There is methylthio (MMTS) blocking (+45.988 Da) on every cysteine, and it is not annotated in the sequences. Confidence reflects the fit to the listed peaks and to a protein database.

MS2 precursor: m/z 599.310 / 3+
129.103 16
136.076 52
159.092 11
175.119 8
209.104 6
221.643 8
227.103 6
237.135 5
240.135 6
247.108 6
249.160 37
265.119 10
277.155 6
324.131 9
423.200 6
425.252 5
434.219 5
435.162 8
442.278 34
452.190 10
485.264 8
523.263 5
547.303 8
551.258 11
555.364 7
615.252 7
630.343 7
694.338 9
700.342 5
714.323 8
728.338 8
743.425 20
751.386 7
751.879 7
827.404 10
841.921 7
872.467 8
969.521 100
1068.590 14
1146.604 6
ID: LYQDAHVPEGMLPGIR, 99%
Modifications: none
Elemental formula: C80H126N22O23S
Calculated monoisotopic mass: 1794.9087 Da
Intensity explained: 76%
Bond coverage: 9 of 15
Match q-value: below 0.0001
Precursor neutral mass: 1794.908 Da
Order not fixed by the main ion series: Q3-H6, G10-M11, P13-I15
Fragment ions: 136.076 [imm. Y]; 175.119 [y1]; 209.104 [internal-AH]; 221.643 [y4++]; 227.103 [internal-PE]; 237.135 [internal-HV]; 249.160 [a2]; 277.155 [b2]; 324.131 [internal-DAH]; 423.200 [internal-DAHV]; 425.252 [y4-NH3]; 442.278 [y4]; 452.190 [internal-QDAH]; 485.264 [y9++]; 555.364 [y5]; 700.342 [a6]; 728.338 [b6]; 743.425 [y7]; 751.386 [y14-H2O++]; 751.879 [y14-NH3++]; 827.404 [b7]; 841.921 [y15++]; 872.467 [y8]; 969.521 [y9]; 1068.590 [y10]

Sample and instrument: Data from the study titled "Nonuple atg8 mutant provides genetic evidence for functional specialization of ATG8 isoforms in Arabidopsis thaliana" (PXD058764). Taxon: Arabidopsis thaliana. The sample: strain: Col-0; material: seedlings, 7-day-old; extract: streptavidin pull-down of biotinylated proteins, on-bead trypsin digest. Proteolytic enzyme: trypsin. These are HCD spectra acquired on Orbitrap Exploris 480.